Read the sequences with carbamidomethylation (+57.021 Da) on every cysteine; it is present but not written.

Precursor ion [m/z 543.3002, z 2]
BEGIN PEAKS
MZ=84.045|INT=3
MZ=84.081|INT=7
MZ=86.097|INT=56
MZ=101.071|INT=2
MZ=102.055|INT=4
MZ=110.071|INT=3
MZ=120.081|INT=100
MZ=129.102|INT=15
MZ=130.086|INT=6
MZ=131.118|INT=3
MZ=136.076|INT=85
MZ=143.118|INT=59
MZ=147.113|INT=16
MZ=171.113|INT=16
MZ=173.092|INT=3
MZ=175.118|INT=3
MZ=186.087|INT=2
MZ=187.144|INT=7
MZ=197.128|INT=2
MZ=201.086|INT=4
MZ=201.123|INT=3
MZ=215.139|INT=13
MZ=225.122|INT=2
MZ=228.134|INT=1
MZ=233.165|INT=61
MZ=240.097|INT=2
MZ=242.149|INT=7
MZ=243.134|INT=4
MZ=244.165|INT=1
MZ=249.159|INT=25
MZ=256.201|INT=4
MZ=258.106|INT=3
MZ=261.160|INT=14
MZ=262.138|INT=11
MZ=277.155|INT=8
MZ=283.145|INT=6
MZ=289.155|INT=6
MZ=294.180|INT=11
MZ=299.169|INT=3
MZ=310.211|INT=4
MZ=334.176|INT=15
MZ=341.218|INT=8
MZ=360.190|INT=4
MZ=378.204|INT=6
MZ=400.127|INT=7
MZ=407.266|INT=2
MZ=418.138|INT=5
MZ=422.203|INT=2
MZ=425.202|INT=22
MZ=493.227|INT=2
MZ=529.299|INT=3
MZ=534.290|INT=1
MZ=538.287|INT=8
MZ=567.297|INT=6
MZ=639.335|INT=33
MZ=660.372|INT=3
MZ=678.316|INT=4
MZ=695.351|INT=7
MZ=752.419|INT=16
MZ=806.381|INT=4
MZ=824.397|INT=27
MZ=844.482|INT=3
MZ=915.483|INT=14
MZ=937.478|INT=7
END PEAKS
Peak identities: Y immonium (136.076); a(2) (143.118); L/I immonium (86.097); y(5) (639.335); int. LY-CO (249.159); y(3) (425.202); y(6) (752.419); b(2) (171.113); y(1) (147.113); b(3) (334.176); y(1)-H2O (129.102); y(7) (915.483); int. IT (215.139); y(2) (262.138); y(4) (538.287); int. LY (277.155); K-NH3 immonium (84.081); int. IT-CO (187.144); y(1)-NH3 (130.086); int. YIT (378.204); int. YIT-H2O (360.190); int. IT-H2O (197.128); int. TIYD (493.227); precursor-H2O++ (534.290)
Top candidate: GLYITIYDK
Match probability: 0.99
Modifications: none | Molecular formula: C52H80N10O15 | Calculated mass: 1084.5805 Da | Precursor error: +5.0 ppm | Explained intensity: 56% | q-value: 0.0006 | From protein: Malic enzyme (PSYICH_LOCUS2304, A0A9P0CJJ4) | Location: 192-200 | Measured neutral mass: 1084.586 Da

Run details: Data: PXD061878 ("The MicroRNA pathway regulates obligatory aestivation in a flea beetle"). The analysed material came from Psylliodes chrysocephalus. Sample conditions: material: whole body, adult females (pool of 4). enzyme=trypsin. Precursors were fragmented using HCD; instrument: Q Exactive.